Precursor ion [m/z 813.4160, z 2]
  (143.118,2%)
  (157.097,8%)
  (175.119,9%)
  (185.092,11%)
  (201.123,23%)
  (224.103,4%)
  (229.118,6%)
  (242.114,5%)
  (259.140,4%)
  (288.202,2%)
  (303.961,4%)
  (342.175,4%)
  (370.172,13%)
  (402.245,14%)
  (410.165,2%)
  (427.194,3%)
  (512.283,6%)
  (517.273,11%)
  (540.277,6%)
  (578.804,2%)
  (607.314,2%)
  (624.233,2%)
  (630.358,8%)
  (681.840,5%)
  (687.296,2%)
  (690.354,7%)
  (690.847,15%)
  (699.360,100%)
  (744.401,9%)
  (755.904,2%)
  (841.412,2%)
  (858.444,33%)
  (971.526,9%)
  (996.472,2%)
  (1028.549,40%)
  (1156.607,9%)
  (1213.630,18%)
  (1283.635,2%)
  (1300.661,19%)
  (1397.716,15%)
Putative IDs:
- TRMHGLNDALDNLR	very likely, 90%
Precursor mass error: +4.3 ppm
Matched intensity: 11%
Bonds covered: 5 of 13
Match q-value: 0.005
Protein's organism: Mus musculus
Measured neutral mass: 1624.817 Da
Explained peaks: 402.245 y3, 517.273 y4, 175.119 y1, 630.358 y5, 996.472 b9, 288.202 y2

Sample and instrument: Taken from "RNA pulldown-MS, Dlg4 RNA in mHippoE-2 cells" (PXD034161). The sample derives from Mus musculus. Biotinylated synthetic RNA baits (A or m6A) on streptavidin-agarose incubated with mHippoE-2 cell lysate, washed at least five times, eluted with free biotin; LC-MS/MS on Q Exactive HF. Recorded for this sample: strain: mHippoE-2; material: hippocampal cell line lysate; extract: RNA pulldown, streptavidin-agarose, biotin elution. Digest: trypsin. Instrument = Q Exactive HF.